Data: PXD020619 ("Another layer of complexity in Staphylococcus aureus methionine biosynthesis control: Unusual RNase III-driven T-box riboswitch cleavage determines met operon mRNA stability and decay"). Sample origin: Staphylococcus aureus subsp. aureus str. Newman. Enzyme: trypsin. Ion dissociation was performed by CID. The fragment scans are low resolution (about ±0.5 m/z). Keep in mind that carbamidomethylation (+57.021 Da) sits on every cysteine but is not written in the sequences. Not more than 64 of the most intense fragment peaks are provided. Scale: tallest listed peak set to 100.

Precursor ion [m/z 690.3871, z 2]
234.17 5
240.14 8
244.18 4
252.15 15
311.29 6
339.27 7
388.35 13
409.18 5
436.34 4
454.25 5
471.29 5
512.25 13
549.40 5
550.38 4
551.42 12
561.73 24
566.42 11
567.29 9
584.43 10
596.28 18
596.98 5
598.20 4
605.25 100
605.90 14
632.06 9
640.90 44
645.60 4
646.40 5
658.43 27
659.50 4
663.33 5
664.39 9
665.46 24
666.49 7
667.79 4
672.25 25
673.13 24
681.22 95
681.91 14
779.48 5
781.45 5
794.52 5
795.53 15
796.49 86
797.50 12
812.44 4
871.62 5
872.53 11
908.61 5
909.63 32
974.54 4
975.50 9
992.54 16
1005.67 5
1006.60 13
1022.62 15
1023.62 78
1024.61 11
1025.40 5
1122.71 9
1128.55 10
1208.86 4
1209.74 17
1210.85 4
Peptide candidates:
1. VASVNIMNYK[Label:13C(6)15N(2)]PK[Label:13C(6)15N(2)] (confidence 99%)
Precursor error: -1.2 ppm | Matched intensity: 71% | Protein: Large ribosomal subunit protein uL23 (rplW, A6QJ90) | Order not shown by the fragments: P11-K12
Fragment assignments:
y(2)-H2O	234.17
b(3)-H2O	240.14
y(2)	252.15
b(4)-H2O	339.27
y(3)	388.35
b(5)-NH3	454.25
b(5)	471.29
y(8)^2+	512.25
y(4)	551.42
b(6)-H2O	566.42
b(6)	584.43
y(10)^2+	605.25
y(11)-H2O^2+	632.06
y(11)^2+	640.90
y(5)	665.46
y(5) 13C	666.49
precursor-H2O^2+	681.22
y(6)-NH3	779.48
y(6)	796.49
y(6) 13C	797.50
b(8)-NH3	812.44
y(7)	909.63
b(9)-H2O	974.54
b(9)-NH3	975.50
b(9)	992.54
y(8)-H2O	1005.67
y(8)-NH3	1006.60
y(8)	1023.62
y(8) 13C	1024.61
y(9)	1122.71
b(10)	1128.55
y(10)	1209.74
y(10) 13C	1210.85